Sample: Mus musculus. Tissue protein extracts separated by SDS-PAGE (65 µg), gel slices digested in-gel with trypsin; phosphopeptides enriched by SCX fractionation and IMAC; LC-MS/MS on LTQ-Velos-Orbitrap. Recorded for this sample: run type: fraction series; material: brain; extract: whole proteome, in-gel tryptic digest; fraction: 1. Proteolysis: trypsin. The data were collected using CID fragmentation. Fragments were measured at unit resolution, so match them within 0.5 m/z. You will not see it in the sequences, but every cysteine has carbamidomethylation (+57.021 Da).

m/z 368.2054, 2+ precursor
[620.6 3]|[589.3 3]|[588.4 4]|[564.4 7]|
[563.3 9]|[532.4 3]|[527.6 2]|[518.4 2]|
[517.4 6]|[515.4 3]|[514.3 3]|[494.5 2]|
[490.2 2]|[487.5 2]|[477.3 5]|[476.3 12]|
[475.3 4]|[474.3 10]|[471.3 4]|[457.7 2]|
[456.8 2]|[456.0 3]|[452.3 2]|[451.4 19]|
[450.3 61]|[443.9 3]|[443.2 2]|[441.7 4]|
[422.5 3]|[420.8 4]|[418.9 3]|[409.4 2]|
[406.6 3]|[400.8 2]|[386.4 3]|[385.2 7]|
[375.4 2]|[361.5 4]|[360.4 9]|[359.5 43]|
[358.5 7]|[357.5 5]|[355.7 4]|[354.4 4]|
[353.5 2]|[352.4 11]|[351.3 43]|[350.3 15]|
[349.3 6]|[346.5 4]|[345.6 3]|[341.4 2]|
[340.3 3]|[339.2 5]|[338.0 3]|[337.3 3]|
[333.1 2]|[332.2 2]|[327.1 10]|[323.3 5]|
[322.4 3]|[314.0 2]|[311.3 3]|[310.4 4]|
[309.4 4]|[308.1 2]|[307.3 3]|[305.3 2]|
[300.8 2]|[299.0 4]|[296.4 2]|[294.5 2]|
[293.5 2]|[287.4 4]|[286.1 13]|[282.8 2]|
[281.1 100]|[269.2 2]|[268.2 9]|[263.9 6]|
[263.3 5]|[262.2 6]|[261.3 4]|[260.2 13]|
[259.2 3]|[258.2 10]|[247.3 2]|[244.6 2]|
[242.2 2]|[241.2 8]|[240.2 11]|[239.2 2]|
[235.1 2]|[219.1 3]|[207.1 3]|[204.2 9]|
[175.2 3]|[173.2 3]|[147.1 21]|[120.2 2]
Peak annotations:
147.1: y1+
204.2: y2+
351.3: y3+
450.3: y4+
563.3: y5+
286.1: b3+
385.2: b4+
268.2: b3-H2O+
514.3: b5-H2O+
258.2: a3+
359.5: p-H2O++
352.4: y3+ iso1
451.4: y4+ iso1
Possible sequences: {"N[+0.9840]GIVFGK": 0.98}
Modifications: deamidation on N1
Monoisotopic mass: 734.3963 Da
Mass error: -0.1 ppm
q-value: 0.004
Protein: CUB and Sushi multiple domains 2 (Csmd2, V9GX34)
Protein positions: 2542-2548
Taxon: Mus musculus
Order not shown by the fragments: N1-G2